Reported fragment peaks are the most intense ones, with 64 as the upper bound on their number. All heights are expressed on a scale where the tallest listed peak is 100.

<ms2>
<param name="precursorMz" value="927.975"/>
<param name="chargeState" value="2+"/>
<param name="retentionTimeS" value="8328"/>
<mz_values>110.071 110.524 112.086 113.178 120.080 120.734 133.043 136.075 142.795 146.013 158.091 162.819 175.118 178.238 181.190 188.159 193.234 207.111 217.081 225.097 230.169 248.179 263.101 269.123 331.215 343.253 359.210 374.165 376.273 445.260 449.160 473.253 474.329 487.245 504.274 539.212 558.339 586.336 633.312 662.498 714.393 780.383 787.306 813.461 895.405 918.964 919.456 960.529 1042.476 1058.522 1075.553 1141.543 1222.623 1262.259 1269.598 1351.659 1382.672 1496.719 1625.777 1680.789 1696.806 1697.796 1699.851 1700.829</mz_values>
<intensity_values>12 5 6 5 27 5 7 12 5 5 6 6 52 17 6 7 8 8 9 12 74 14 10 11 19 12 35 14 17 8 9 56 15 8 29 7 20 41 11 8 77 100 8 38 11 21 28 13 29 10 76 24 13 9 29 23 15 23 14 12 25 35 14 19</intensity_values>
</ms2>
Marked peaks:
y1: 175.118
y4: 504.274
y5: 633.312
y6: 780.383
y7: 895.405
y8: 1042.476
y9: 1141.543
y10: 1269.598
y11: 1382.672
y12: 1496.719
b1: 359.210
b2: 473.253
b3: 586.336
b4: 714.393
b5: 813.461
b6: 960.529
b7: 1075.553
b8: 1222.623
b9: 1351.659
y1-NH3: 158.091
y3-NH3: 374.165
y4-NH3: 487.245
b7-NH3: 1058.522
a1: 331.215
a2: 445.260
a3: 558.339
prec-H2O^2+: 918.964
prec-NH3^2+: 919.456
internal SE: 217.081
internal FD: 263.101
internal FDFE: 539.212
immonium R-NH3: 112.086
immonium F: 120.080
intact tag: 230.169
Peptide: (tmt)-ENIQVFDFELSER (confidence 0.99)
Mods: a TMT 6/10/11-plex tag on the N-terminus
Formula: C80[13C]4H128N19[15N]O27
Bond coverage: 10 of 12
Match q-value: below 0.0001
Neutral mass: 1853.935 Da

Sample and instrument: Taxon: Felis catus. The sample: material: kidney cortex. The protease here was trypsin. Data were collected on Orbitrap Fusion Lumos.